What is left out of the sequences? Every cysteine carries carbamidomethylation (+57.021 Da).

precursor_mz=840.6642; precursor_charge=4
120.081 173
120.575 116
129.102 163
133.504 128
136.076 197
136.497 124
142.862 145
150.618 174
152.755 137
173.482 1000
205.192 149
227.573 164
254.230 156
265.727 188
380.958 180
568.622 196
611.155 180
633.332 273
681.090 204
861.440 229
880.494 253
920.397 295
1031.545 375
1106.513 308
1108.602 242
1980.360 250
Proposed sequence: KLNIPADQVELSM[+15.9949]GMSADFQHAVEVGSTNVR
How sure: 30%
Other contenders: KLNIPADQVELSMGM[+15.9949]SADFQHAVEVGSTNVR (prob. 30%)
Identified fragments, assuming the first:
120.081 → immonium F
633.332 → y6
861.440 → y8
880.494 → b8
1031.545 → y10
1108.602 → b10

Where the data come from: Material from Homo sapiens was analysed. Experimental condition: strain: HEK293 (PKR suppressed); material: cells; time: 48 h after transfection; extract: GFP-Trap pull-down, tryptic digest. Protease used: trypsin. Acquired on Orbitrap Fusion.